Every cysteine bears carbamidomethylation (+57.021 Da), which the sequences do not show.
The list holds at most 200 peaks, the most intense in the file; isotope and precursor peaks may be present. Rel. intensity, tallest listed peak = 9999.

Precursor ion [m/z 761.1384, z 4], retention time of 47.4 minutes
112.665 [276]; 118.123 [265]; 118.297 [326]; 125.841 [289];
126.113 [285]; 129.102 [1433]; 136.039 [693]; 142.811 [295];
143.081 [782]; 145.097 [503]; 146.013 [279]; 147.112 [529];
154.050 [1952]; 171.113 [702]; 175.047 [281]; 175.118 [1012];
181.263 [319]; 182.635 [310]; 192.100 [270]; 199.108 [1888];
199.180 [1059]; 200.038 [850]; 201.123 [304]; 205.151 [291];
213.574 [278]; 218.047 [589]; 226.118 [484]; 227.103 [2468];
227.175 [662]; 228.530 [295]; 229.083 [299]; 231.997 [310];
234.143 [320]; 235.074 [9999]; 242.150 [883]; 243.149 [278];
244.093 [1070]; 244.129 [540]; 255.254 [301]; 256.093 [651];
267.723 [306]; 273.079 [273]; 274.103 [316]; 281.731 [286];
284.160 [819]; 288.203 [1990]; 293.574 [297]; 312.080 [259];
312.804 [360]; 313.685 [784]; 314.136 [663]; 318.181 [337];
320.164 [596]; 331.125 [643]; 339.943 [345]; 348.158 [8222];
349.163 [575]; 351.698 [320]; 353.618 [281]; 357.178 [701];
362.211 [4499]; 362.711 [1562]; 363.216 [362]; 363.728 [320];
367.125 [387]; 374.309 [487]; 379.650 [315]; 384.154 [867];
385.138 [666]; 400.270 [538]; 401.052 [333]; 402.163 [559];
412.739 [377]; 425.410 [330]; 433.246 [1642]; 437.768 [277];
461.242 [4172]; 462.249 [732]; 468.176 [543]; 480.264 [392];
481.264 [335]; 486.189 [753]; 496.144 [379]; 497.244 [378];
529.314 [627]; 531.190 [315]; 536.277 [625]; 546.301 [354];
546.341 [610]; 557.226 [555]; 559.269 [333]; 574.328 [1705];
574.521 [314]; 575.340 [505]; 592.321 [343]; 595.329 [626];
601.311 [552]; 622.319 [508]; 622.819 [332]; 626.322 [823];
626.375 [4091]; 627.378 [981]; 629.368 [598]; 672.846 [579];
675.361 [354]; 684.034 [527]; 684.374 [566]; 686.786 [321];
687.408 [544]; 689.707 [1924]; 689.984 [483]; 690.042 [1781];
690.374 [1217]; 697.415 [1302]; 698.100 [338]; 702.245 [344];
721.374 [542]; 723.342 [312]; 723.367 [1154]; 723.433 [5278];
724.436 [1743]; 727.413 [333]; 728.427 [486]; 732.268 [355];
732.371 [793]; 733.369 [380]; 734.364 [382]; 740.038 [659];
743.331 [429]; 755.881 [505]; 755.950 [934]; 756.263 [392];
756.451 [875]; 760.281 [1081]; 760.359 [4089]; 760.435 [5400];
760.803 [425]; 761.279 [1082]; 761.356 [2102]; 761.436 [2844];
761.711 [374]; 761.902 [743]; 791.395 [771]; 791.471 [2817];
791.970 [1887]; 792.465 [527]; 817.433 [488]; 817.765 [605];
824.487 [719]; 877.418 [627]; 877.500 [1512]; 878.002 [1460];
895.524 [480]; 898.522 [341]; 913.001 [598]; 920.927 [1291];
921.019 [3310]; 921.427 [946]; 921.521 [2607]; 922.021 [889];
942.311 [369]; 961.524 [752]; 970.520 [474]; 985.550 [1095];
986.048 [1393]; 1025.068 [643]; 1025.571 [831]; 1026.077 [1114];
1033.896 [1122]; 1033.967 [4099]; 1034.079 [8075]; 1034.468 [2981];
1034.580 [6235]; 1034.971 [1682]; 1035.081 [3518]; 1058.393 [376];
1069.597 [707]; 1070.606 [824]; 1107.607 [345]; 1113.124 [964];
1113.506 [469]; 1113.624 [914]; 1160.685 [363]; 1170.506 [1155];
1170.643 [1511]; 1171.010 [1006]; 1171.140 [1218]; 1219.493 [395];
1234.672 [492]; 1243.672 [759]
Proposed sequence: SM[Oxidation]IILQDSAPESGDAPRPPPAATPPERPK
Conf.: probable, 90%
Chemical formula: C131H213N37O44S | Precursor error: -1.4 ppm | Intensity explained: 22% | Cleavages seen: 10 of 28 | Protein match: SH3 and multiple ankyrin repeat domains protein 3 (SHANK3, Q9BYB0) | Residues: 966-994 | Organism: Homo sapiens | Order not shown by the fragments: S1-M2, Q6-A22, R27-P28
Annotation:
129.102  y1-H2O
147.112  y1
226.118  int(AAT-H2O)
235.074  b2
244.093  int(GDA)
244.129  int(AAT)
256.093  int(DSA-H2O)
274.103  int(DSA)
284.160  b3-CH4SO
313.685  y5(2+)
314.136  int(PES)
320.164  a3
331.125  int(QDS)
348.158  b3
349.163  b3 M+1
357.178  int(LQD)
362.211  y6(2+)
362.711  y6(2+) M+1
363.216  y6(2+) M+2
400.270  y3
402.163  int(QDSA)
412.739  y7(2+)
433.246  a4
461.242  b4
462.249  b4 M+1
529.314  y4
574.328  b5

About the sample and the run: The sample derives from Homo sapiens. The sample: clinical group: histologically normal; time: adult; material: frontal cortex; extract: basic reversed-phase peptide fractionation; method: basic reversed-phase fractionation, LTQ Orbitrap Elite; fraction: 19. enzyme=trypsin. For these spectra the fragmentation method was HCD.